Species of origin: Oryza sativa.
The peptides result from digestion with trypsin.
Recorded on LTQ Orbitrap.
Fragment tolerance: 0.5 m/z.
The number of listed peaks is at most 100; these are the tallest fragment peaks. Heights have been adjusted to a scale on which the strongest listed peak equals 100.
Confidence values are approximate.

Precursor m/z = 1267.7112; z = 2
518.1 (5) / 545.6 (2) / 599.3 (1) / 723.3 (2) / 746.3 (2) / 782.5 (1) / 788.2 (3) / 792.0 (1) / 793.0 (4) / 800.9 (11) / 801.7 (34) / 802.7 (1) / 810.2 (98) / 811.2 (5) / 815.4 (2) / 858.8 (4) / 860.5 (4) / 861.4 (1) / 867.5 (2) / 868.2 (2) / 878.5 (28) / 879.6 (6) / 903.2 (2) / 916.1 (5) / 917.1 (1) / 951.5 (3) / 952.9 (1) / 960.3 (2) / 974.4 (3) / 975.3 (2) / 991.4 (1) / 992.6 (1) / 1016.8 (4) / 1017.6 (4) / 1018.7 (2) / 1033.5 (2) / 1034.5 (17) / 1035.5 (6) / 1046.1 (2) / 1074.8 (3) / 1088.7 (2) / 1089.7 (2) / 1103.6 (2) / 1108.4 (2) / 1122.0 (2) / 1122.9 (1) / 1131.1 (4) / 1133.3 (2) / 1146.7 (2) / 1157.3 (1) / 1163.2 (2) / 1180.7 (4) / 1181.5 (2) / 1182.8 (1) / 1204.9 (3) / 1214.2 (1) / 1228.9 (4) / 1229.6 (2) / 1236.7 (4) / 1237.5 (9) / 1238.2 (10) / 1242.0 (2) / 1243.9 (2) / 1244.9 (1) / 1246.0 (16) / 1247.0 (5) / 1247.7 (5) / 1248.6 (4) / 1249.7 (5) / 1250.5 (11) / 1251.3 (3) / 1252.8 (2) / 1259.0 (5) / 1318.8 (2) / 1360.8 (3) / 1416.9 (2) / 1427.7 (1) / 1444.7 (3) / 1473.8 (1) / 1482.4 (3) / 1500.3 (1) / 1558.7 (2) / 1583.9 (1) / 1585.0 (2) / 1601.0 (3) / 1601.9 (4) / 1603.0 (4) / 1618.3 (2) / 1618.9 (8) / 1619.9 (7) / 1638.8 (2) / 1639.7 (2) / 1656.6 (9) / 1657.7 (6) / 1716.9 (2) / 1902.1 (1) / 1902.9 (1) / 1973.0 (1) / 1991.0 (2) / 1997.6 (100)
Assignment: AVVAQFNADQLLTERPHVSALVR - very strong
PTMs: none | Chemical formula: C112H184N34O33 | Precursor mass error: +12.4 ppm
Peak labels:
800.9 y14-H2O 2+
801.7 b8
802.7 b8 isotope
810.2 y14 2+
860.5 y8-H2O
867.5 y15 2+
878.5 y8
879.6 y8 isotope
1033.5 y18 2+
1034.5 y9
1035.5 y9 isotope
1247.7 y11-NH3
1248.6 y11-NH3 isotope
1252.8 b12-H2O
1360.8 y12-NH3
1601.9 y14-NH3
1603.0 y14-NH3 isotope
1618.9 y14
1619.9 y14 isotope
1656.6 b15
1657.7 b15 isotope
1716.9 y15-NH3